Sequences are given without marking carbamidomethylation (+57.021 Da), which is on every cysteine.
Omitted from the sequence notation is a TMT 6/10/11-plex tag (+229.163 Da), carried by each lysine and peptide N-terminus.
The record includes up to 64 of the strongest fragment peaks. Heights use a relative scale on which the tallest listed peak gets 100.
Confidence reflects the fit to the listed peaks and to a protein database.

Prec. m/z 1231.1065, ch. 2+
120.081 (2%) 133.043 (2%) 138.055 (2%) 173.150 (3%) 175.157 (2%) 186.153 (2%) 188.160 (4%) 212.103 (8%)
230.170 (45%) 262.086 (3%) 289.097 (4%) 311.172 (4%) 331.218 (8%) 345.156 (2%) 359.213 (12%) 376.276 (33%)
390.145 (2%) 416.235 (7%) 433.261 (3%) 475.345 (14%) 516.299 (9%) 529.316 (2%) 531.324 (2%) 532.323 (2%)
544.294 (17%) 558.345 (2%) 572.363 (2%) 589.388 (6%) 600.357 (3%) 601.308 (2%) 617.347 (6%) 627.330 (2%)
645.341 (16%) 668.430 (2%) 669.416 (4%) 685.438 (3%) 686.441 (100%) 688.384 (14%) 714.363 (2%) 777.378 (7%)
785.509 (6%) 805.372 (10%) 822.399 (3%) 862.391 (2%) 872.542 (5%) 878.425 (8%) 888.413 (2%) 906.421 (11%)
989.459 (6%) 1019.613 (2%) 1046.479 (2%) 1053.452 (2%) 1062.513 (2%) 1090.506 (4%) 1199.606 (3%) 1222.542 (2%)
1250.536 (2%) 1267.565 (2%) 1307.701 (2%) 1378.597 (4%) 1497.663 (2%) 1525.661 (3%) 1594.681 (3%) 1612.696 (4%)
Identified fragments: 120.08 imm. F | 133.04 imm. C(cam) | 212.10 internal PN | 230.17 intact tag | 262.09 internal TC | 289.10 internal CQ | 311.17 internal VPN | 331.22 a1 | 359.21 b1 | 376.28 y1 | 390.15 internal QTC | 416.24 b2 | 475.35 y2 | 516.30 a3 | 544.29 b3 | 572.36 y3-NH3 | 589.39 y3 | 617.35 a4 | 627.33 b4-H2O | 645.34 b4 | 668.43 y4-H2O | 669.42 y4-NH3 | 686.44 y4 | 777.38 a5 | 785.51 y5 | 805.37 b5 | 872.54 y6 | 878.43 a6 | 888.41 b6-H2O | 906.42 b6 | 989.46 b7-CH4SO | 1019.61 y7 | 1053.45 b7 | 1090.51 b8-CH4SO | 1250.54 b9-CH4SO | 1307.70 y9 | 1378.60 b10-CH4SO | 1525.66 b11-CH4SO | 1612.70 b12-CH4SO
Likeliest peptide: EGQTCTM[Oxidation]TCQFSVPNVK
Confidence: 99%
Close rivals: none
PTMs: oxidation on M7
Precursor error: +5.3 ppm
Cleavages seen: 15 of 16
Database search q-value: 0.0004
Source protein: Titin (Ttn, A2ASS6)
Protein positions: 9646-9662
Order not fixed by the main ion series: C9-Q10

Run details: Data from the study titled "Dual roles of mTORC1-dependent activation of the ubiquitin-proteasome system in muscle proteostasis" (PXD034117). Origin (species): Mus musculus. Sample conditions: material: skeletal muscle. Digest: trypsin. Spectra were acquired on Q Exactive HF.